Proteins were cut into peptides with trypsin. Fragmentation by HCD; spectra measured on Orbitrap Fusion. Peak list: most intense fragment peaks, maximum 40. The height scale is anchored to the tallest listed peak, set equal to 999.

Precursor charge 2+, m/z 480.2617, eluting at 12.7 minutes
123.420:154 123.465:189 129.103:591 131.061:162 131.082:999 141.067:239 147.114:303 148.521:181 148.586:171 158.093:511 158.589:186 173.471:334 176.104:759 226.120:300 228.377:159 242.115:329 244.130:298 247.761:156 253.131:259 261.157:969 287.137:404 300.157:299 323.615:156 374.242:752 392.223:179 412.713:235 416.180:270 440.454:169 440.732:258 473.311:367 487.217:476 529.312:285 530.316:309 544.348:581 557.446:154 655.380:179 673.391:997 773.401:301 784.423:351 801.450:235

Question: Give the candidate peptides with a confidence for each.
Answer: [Carbamidomethyl]-TQEAVINK (prob. 90%)

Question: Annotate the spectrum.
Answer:
| m/z | ion |
|---|---|
| 131.082 | a1 |
| 673.391 | y6 |
| 261.157 | y2 |
| 374.242 | y3 |
| 129.103 | y1-H2O |
| 544.348 | y5 |
| 487.217 | b4 |
| 287.137 | b2 |
| 473.311 | y4 |
| 784.423 | y7-NH3 |
| 147.114 | y1 |
| 300.157 | int(EAV) |
| 244.130 | y2-NH3 |
| 416.180 | b3 |
| 801.450 | y7 |
| 392.223 | y7-H2O^2 |
| 655.380 | y6-H2O |

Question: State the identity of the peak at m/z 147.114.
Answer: The peak at m/z 147.114 comes from y1, that is, the last residue (K), charge 1+.

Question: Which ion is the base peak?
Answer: m/z 131.082: a1, the first residue (T), charge 1+, minus CO.

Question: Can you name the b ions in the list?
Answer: b2, b3 and b4.

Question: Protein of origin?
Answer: Threonine synthase (thrC, Q1PUL7, Kuenenia stuttgartiensis), residues 389 to 396.